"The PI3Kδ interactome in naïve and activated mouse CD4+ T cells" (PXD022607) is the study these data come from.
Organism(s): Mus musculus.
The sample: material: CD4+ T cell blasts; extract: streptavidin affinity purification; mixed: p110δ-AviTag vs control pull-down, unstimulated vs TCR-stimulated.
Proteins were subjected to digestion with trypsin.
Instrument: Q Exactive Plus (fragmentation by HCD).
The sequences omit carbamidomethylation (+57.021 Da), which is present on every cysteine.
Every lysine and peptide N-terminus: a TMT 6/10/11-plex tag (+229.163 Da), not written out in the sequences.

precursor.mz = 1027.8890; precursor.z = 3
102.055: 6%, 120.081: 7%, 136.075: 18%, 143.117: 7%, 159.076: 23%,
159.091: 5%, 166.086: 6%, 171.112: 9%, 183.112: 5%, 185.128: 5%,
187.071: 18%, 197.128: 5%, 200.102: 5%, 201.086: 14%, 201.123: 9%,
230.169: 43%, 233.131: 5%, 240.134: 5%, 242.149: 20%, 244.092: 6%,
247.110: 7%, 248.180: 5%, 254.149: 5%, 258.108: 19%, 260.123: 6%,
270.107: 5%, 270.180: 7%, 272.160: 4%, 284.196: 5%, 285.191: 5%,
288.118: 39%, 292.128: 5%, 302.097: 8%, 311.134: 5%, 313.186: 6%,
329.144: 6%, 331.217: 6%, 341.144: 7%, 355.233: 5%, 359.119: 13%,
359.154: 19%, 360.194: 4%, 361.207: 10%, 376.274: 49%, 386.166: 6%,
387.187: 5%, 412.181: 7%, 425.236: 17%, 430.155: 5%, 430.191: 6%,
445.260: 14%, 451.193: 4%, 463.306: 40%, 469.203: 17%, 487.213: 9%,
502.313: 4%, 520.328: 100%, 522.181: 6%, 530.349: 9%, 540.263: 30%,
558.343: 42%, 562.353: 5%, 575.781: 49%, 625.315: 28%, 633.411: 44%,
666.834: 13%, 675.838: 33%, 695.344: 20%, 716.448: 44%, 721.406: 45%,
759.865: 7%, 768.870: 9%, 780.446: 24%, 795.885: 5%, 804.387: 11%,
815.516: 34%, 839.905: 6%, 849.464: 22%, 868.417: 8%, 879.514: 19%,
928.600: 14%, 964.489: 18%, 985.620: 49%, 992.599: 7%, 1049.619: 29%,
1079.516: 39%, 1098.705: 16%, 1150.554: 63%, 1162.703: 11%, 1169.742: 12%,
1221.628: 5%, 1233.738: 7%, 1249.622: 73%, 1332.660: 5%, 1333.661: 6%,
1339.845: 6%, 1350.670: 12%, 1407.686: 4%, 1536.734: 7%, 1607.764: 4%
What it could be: {"TNLYQDDAVTGEAAGLALGLVM[+15.9949]LGSK": "near certain"}
Modified residues: oxidation on M22; Theoretical neutral mass: 3080.6469 Da; Explained intensity: 78%; Protein: 26S proteasome non-ATPase regulatory subunit 1 (Psmd1, Q3TXS7); Stretches of unproven order: A14-L16
Peaks accounted for: y1 at 376.27 | y2 at 463.31 | y3 at 520.33 | y4 at 633.41 | y5 at 780.45 | y6 at 879.51 | y7 at 992.60 | y8 at 1049.62 | y9 at 1162.70 | y10 at 1233.74 | b1 at 331.22 | b2 at 445.26 | b3 at 558.34 | b4 at 721.41 | b5 at 849.46 | b6 at 964.49 | b7 at 1079.52 | b8 at 1150.55 | b9 at 1249.62 | b10 at 1350.67 | b11 at 1407.69 | b12 at 1536.73 | b13 at 1607.76 | y3-H2O at 502.31 | y5-CH4SO at 716.45 | y6-CH4SO at 815.52 | y7-CH4SO at 928.60 | y8-CH4SO at 985.62 | y9-CH4SO at 1098.71 | y10-CH4SO at 1169.74 | y12-CH4SO at 1339.85 | b10-H2O at 1332.66 | a3 at 530.35 | a9 at 1221.63 | int(AV-CO) at 143.12 | int(TG) at 159.08 | int(AV) at 171.11 | int(VT-H2O) at 183.11 | int(LA) at 185.13 | int(DA) at 187.07 | int(AAG) at 200.10 | int(EA) at 201.09 | int(VT) at 201.12 | int(AGL) at 242.15 | int(QD) at 244.09 | int(VM[+15.9949]) at 247.11 | int(AVT-H2O) at 254.15 | int(GEA) at 258.11 | int(TGE-H2O) at 270.11 | int(GLV) at 270.18 | int(AVT) at 272.16 | int(LGL) at 284.20 | int(TGE) at 288.12 | int(YQ) at 292.13 | int(DDA) at 302.10 | int(AAGL) at 313.19 | int(GEAA) at 329.14 | int(GLAL) at 355.23 | int(QDD) at 359.12 | int(TGEA) at 359.15 | int(LVM[+15.9949]) at 360.19 | int(DAVT) at 387.19 | int(QDDA) at 430.16 | int(YQDD) at 522.18 | imm. E at 102.06 | imm. Y at 136.08 | intact tag at 230.17 | b10-H2O iso1 at 1333.66